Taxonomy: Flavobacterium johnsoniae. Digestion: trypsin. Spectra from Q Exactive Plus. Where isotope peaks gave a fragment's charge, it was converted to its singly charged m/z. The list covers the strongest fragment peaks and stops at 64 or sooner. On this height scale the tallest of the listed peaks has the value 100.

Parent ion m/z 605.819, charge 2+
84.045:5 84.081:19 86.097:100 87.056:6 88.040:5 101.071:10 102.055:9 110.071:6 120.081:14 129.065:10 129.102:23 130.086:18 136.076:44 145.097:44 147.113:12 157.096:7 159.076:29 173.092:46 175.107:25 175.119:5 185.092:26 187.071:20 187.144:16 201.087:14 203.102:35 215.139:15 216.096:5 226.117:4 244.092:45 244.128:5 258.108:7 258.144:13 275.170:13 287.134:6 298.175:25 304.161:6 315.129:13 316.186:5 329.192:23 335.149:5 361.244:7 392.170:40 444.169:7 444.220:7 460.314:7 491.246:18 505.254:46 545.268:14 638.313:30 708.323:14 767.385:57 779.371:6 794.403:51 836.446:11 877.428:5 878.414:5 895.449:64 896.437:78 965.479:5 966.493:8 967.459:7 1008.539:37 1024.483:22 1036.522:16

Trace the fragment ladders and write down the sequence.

The precursor at m/z 605.819 with charge 2+ has a neutral mass of 1209.623 Da.

Beginning at water plus a proton (19.018), read the y ions from the C-terminus:
y1 147.113: +128.095 = K
y2 275.170: +128.057 = Q
y4 491.246: +216.076 = maybe C + L/I, or D + T, or E + S; order not shown
y5 638.313: +147.067 = F
y ion 794.403: +156.090 = maybe R, or G + V; order not shown
y ion 895.449: +101.046 = T
y ion 1008.539: +113.090 = L/I
Beyond the last y ion, up to the whole peptide (MH+): 202.09 = maybe A + M, or C + V, or T + T; order not shown

For the b series, read from the N-terminus and start from a proton (1.007):
b2 203.102: +202.095 = maybe A + M, or C + V, or T + T; order not shown
b3 316.186: +113.084 = L/I

From these steps alone: [gap 202.095]LT[gap 156.090]F[gap 216.076]QK. Any L could be I.

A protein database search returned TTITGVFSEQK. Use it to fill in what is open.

Gap 202.095 -> TT (202.095)
Gap 156.090 -> GV (156.090)
Gap 216.076 -> SE (216.075)
Total: 1209.624 Da calculated, 1209.623 Da from the precursor.

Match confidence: 0.99
Assigned peaks:
m/z 147.113: y1
m/z 275.170: y2
m/z 491.246: y4
m/z 638.313: y5
m/z 794.403: y7
m/z 895.449: y8
m/z 1008.539: y9
m/z 203.102: b2
m/z 316.186: b3
m/z 129.102: y1-H2O
m/z 130.086: y1-NH3
m/z 258.144: y2-NH3
m/z 185.092: b2-H2O
m/z 298.175: b3-H2O
m/z 175.107: a2
m/z 84.045: immonium E-H2O
m/z 84.081: immonium K-NH3
m/z 86.097: immonium L/I
m/z 101.071: immonium Q
m/z 102.055: immonium E
m/z 120.081: immonium F